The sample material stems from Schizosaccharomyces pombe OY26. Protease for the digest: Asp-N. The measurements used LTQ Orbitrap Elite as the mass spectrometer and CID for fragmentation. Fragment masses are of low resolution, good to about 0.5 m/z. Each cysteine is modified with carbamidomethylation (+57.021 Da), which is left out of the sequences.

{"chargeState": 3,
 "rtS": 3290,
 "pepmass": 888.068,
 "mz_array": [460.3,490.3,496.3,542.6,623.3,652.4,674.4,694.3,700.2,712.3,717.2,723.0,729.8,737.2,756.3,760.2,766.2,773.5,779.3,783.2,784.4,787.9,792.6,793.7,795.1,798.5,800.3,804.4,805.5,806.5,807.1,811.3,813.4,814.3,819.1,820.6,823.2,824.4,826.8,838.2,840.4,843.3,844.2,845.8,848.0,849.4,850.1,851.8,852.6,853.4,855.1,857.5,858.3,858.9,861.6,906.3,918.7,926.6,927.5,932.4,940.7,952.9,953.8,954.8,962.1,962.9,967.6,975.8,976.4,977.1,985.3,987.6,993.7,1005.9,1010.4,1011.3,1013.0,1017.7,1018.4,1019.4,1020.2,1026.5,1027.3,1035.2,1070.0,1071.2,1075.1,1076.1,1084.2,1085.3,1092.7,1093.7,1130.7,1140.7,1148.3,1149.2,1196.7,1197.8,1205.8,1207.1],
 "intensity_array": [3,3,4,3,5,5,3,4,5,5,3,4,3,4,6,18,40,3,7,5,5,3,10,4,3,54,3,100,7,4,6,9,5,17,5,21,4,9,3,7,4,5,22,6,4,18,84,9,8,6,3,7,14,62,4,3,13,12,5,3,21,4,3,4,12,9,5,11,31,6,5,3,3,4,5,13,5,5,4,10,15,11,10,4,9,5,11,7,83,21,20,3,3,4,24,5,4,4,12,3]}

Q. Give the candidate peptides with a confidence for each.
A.
1) DERNHILYSNRSACYASEKDYA - high, 99%

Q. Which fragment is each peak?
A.
  496.3 y4+
  712.3 y6+
  804.4 b20+++
  811.3 y14++
  850.1 y21+++ or b14-H2O++
  858.9 b14++
  940.7 b15++ or y16-H2O++
  975.8 b16++
  1019.4 b17++
  1084.2 b18++
  1148.3 b19++
  1205.8 b20++

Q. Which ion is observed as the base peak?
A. Identity of m/z 804.4: b20+++ - the first 20 residues (DERNHILYSNRSACYASEKD), charge 3+.

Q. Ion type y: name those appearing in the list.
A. y4, y6 and y14.

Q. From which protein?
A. Heat shock protein sti1 homolog (sti1, Q9USI5), residues 32 to 53.

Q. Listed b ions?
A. b14, b16, b17, b18, b19 and b20.